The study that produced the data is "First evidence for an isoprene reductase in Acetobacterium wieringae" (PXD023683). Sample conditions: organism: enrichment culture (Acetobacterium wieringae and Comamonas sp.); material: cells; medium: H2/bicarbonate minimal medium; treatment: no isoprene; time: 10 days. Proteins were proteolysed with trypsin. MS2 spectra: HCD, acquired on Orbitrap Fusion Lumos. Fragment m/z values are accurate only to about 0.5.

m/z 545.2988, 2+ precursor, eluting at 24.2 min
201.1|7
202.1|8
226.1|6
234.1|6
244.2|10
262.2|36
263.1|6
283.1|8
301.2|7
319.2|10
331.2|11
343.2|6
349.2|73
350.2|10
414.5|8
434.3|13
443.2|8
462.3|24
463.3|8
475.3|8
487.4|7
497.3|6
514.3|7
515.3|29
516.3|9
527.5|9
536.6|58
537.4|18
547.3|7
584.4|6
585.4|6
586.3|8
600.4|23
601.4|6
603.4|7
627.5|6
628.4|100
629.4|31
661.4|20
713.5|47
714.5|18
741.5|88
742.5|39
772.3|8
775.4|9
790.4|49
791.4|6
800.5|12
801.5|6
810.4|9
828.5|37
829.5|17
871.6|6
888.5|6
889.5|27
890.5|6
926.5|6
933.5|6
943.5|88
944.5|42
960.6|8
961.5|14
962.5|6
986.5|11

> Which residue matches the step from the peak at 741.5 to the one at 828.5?
The gap equals 87.0 and corresponds to serine (S), which has a residue mass of 87.0.

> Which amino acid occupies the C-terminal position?
K, that is, lysine.

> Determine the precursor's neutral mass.
Using (m/z − 1.00728) × 2, the mass is 1088.583 Da.

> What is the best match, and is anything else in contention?
RGEATIISDK - very strong

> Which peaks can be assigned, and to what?
- y2 +DK, 262.2
- y3 +S, 349.2
- y4 +I, 462.3
- y9, 933.5
- b3 +RGE, 343.2
- b5 +AT, 515.3
- b6 +I, 628.4
- b7 +I, 741.5
- b8 +S, 828.5
- b9 +D, 943.5
- y2-H2O, 244.2
- y3-H2O, 331.2
- b5-H2O, 497.3
- b8-H2O, 810.4
- b9-NH3, 926.5
- a6, 600.4
- a8, 800.5
- prec-H2O 2+, 536.6
- y3 iso1, 350.2
- y4 iso1, 463.3
- b5 iso1, 516.3
- b6 iso1, 629.4
- b7 iso1, 742.5
- b8 iso1, 829.5
- b9 iso1, 944.5

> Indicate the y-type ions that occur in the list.
y2, y3, y4 and y9.

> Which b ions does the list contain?
b3, b5, b6, b7, b8 and b9.

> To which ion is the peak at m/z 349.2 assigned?
Peak m/z 349.2 -> y3: the last 3 residues (SDK), charge 1+.